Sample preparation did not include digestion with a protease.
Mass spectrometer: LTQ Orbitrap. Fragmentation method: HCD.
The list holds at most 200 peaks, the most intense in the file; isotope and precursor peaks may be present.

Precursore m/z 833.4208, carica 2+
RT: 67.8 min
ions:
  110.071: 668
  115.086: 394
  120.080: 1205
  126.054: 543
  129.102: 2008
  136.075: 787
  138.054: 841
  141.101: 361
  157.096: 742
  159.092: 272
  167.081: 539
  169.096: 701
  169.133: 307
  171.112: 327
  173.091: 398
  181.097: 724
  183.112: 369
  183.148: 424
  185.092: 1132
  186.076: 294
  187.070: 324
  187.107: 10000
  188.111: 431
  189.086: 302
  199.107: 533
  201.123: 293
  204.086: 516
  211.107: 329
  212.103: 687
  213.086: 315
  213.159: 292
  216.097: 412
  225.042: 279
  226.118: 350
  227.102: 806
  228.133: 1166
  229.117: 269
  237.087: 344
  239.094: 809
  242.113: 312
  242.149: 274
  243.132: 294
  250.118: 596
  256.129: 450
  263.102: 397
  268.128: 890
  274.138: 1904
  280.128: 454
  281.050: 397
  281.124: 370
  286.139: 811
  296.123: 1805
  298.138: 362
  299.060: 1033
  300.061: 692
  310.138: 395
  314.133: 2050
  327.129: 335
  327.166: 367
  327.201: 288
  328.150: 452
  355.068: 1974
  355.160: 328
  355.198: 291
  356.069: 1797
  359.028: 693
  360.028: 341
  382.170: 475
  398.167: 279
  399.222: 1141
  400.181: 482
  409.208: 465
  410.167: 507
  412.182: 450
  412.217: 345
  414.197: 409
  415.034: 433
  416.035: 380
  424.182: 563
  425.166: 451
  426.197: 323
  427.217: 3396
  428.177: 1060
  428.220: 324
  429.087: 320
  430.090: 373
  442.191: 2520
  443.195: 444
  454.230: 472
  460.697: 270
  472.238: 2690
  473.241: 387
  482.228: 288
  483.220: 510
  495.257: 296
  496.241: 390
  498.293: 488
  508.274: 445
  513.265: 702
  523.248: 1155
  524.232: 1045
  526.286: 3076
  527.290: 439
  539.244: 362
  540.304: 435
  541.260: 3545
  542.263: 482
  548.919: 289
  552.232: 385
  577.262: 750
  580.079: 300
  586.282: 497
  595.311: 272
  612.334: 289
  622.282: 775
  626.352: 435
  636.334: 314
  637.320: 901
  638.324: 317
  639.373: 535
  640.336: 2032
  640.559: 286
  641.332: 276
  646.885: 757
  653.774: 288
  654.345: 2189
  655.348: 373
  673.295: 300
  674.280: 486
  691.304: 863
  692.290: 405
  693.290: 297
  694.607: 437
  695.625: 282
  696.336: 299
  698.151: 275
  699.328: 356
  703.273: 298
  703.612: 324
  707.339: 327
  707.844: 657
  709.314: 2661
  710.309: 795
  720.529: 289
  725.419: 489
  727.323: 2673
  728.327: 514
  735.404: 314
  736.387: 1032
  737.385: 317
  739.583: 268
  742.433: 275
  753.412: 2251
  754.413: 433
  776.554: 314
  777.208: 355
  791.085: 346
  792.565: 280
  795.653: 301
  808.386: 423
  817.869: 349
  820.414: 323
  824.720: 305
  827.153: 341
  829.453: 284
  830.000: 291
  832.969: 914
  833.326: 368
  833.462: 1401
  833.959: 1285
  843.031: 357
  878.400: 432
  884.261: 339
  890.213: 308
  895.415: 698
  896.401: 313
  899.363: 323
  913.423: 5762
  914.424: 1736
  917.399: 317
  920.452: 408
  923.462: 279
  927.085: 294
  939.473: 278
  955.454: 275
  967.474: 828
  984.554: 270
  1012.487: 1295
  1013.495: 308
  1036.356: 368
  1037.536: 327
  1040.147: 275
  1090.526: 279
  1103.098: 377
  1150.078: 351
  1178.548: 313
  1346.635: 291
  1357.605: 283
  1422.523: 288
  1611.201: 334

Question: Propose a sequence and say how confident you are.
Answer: INPSEIVPETNPTSPA, probability 0.99

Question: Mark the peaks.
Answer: 187.107 [y2], 274.138 [y3], 472.238 [y5], 586.282 [y6], 913.423 [y9], 1012.487 [y10], 228.133 [b2], 412.217 [b4], 541.260 [b5], 654.345 [b6], 753.412 [b7], 169.096 [y2-18], 256.129 [y3-18], 454.230 [y5-18], 895.415 [y9-18], 896.401 [y9-17], 211.107 [b2-17], 523.248 [b5-18], 524.232 [b5-17], 636.334 [b6-18], 637.320 [b6-17], 735.404 [b7-18], 736.387 [b7-17], 513.265 [a5], 626.352 [a6], 725.419 [a7], 268.128 [internal PTS-18], 286.139 [internal PTS], 296.123 [internal PSE-18], 310.138 [internal PET-18], 314.133 [internal PSE], 328.150 [internal PET], 400.181 [internal NPTS], 414.197 [internal TNPT], 427.217 [internal PSEI], 428.177 [internal NPSE], 442.191 [internal PETN], 526.286 [internal PSEIV], 539.244 [internal PETNP], 188.111 [y2 iso1], 428.220 [internal PSEI iso1], 443.195 [internal PETN iso1], 473.241 [y5 iso1], 527.290 [internal PSEIV iso1], 542.263 [b5 iso1], 638.324 [b6-17 iso1], 655.348 [b6 iso1], 737.385 [b7-17 iso1], 754.413 [b7 iso1], 914.424 [y9 iso1], 1013.495 [y10 iso1]

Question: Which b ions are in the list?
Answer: b2, b4, b5, b6 and b7.

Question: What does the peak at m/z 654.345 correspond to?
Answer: The ion b6 accounts for m/z 654.345: the first 6 residues (INPSEI), charge 1+.

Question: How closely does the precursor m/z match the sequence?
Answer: Compared with the calculated m/z (833.4201), the error amounts to +0.8 ppm.